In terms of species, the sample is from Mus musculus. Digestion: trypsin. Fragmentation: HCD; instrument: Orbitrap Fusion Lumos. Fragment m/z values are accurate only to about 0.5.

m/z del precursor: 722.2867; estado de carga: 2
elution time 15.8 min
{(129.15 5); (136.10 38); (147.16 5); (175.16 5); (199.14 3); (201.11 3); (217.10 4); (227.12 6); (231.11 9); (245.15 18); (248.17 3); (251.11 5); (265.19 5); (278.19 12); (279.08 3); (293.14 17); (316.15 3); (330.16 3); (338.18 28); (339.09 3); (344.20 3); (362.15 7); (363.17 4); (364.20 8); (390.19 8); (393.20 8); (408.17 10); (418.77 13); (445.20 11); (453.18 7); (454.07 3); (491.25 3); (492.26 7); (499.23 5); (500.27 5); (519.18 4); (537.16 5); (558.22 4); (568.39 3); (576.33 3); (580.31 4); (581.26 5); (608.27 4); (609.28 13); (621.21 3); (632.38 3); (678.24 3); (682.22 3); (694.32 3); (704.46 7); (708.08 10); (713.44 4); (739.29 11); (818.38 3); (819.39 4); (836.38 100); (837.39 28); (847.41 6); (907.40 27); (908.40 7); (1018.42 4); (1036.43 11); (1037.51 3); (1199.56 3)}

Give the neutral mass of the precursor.
1442.559 Da; that is (m/z − 1.00728) times 2.

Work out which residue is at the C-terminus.
It is arginine (R).

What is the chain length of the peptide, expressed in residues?
12 residues.

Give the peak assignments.
y1 (175.16), y2 (338.18), y3 (453.18), y4 (568.39), y5 (682.22), y6 (739.29), y7 (836.38), y7^2 (418.77), y8 (907.40), y9 (1036.43), y10 (1199.56), b2 (245.15), b3 (408.17), b4 (537.16), b5 (608.27), y7-H2O (818.38), y7-NH3 (819.39), y8-H2O^2 (445.20), y9-H2O (1018.42), b2-H2O (227.12), b3-H2O (390.19), b4-H2O (519.18), a2 (217.10), a5 (580.31), precursor-H2O^2 (713.44), imm(Y) (136.10), y3 isotope (454.07), y7 isotope (837.39), y8 isotope (908.40), y9 isotope (1037.51)

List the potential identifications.
EDYEAPGNDDYR
Estimated probability: 99%
Lower-ranked matches: none close

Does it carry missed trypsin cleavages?
No, none.

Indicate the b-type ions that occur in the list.
b2, b3, b4 and b5.